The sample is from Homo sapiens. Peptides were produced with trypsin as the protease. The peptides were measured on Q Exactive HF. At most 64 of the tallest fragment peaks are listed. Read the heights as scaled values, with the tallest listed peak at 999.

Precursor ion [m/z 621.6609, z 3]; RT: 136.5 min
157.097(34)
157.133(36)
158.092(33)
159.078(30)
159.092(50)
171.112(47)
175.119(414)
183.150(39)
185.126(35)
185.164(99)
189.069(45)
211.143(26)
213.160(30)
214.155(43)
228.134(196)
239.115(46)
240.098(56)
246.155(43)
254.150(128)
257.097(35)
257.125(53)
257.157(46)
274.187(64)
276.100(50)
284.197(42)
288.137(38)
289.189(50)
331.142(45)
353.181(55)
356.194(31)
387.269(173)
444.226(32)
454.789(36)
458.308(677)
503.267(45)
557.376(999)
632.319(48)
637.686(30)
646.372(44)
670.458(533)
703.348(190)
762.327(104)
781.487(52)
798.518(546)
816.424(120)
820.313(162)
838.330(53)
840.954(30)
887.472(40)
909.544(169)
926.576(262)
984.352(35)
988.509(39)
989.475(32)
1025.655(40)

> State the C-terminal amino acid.
R, that is, arginine.

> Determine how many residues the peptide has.
17 residues in total.

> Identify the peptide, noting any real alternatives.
{"GTLC(cam)SMGMVQQLVALVR": "99%"}

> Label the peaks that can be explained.
internal-AL-CO 157.13
y1-NH3+ 158.09
b2+ 159.08
internal-VA 171.11
y1+ 175.12
internal-AL 185.13
internal-LV-CO 185.16
internal-MG 189.07
internal-LV 213.16
internal-VQ 228.13
b3-H2O+ 254.15
internal-QQ 257.13
y2-NH3+ 257.16
y2+ 274.19
internal-SMG 276.10
internal-LVA 284.20
internal-GMV 288.14
internal-VQQ 356.19
y3+ 387.27
y4+ 458.31
y5+ 557.38
y6+ 670.46
y7-NH3+ 781.49
y7+ 798.52
b8-H2O+ 820.31
b8+ 838.33
y8-NH3+ 909.54
y8+ 926.58
y9+ 1025.66

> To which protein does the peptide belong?
Hsp70-binding protein 1 (HSPBP1, Q9NZL4), residues 266 to 282.

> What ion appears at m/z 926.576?
m/z 926.576 is y8+: the last 8 residues (QQLVALVR), charge 1+.